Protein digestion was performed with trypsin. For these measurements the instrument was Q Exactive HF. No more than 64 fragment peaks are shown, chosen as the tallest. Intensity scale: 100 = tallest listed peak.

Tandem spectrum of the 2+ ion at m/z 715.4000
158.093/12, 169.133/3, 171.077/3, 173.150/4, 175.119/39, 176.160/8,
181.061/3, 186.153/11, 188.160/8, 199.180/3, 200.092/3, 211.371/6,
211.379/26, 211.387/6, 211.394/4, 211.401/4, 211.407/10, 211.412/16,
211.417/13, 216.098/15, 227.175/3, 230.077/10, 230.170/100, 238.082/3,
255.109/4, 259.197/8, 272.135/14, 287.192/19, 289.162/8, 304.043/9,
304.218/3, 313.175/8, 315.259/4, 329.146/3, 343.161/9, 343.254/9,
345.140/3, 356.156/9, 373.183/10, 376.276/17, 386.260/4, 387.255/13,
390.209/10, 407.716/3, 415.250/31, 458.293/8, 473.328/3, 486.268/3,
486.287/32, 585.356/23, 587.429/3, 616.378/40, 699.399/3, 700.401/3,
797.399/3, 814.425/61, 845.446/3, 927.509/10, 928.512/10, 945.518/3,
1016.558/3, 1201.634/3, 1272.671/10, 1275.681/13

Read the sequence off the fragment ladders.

The precursor, m/z 715.4000 with charge state 2+, has neutral mass 1428.785 Da.

The y ions, taken from the C-terminus, build up from water plus a proton (19.018):
y1 175.119: +156.101 = R
y2 289.162: +114.043 = N
y3 390.209: +101.047 = T
y5 616.378: +226.169 = perhaps L/I + L/I
y7 845.446: +229.068 = maybe D + N; order not shown
MH+ - last y ion: 584.35 = a gap, not read here

We read the b series from the N-terminus, starting from a proton (1.007):
b1 287.192: +286.185 = G with the terminal +229.16
b2 415.250: +128.058 = Q
b3 486.287: +71.037 = A
b4 585.356: +99.069 = V
b5 699.399: +114.043 = N
b6 814.425: +115.026 = D
b7 927.509: +113.084 = L/I

Given the precursor mass, the b ion at 927.509 and the y ion at 390.209 break bonds that are 113.08 apart: L/I

This spectrum was matched to [TMT6plex]-GQAVNDLITNR, which has a computed mass of 1428.789 Da. The masses do not tell L from I, so that choice is not read from the ladders.

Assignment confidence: 99%
Identified fragments: intact tag 230.170; b6 814.425; y5 616.378; y1 175.119; b3 486.287; b2 415.250; b4 585.356; b1 287.192; int. TN 216.098; y2-NH3 272.135; a2 387.255; y1-NH3 158.093; b7 isotope 928.512; y3-NH3 373.183; int. ND 230.077; y3 390.209; b7 927.509; int. NDL 343.161; y2 289.162; a1 259.197; a3 458.293; y7 845.446; int. LI-CO 199.180; int. VND 329.146; b5 699.399; b6-NH3 797.399; y4-NH3 486.268; int. LI 227.175